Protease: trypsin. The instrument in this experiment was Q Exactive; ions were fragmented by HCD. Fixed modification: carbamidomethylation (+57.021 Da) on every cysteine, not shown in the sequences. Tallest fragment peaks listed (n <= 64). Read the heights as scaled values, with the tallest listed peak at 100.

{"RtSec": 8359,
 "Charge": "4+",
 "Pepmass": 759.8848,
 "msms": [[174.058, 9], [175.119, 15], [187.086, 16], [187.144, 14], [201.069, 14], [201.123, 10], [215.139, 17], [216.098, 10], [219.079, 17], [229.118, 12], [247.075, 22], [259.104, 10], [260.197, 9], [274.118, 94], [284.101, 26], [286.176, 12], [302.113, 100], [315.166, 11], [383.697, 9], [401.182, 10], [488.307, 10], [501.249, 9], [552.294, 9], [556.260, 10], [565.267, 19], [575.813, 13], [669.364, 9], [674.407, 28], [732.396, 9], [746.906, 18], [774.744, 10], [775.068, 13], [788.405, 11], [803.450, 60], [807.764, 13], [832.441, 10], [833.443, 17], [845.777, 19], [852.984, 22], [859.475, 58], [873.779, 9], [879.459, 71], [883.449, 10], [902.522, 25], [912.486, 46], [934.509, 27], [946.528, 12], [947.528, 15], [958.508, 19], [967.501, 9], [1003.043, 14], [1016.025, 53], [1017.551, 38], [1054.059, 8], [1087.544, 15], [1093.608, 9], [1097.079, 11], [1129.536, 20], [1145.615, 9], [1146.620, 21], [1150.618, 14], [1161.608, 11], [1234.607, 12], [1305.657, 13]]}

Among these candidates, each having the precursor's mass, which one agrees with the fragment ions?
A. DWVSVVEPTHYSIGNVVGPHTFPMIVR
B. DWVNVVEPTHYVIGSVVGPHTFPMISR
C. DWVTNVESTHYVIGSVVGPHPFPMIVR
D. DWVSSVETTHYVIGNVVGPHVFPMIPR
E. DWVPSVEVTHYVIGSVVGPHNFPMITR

Candidate C.

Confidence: 90%
Peak annotations: 175.119 -> y_1; 859.475 -> y_7; 1093.608 -> y_9; 1150.618 -> y_10; 575.813 -> y_10²⁺; 746.906 -> y_14²⁺; 803.450 -> y_15²⁺; 852.984 -> y_16²⁺; 934.509 -> y_17²⁺; 1003.043 -> y_18²⁺; 1097.079 -> y_20²⁺; 1161.608 -> y_21²⁺; 774.744 -> y_21³⁺; 807.764 -> y_22³⁺; 845.777 -> y_23³⁺; 879.459 -> y_24³⁺; 912.486 -> y_25³⁺; 302.113 -> b_2; 401.182 -> b_3; 284.101 -> b_2-H2O; 1129.536 -> b_21-NH3²⁺; 274.118 -> a_2; 201.123 -> int. VT; 216.098 -> int. TN; 229.118 -> int. VE; 286.176 -> int. SVV; 315.166 -> int. VTN; 501.249 -> int. WVTN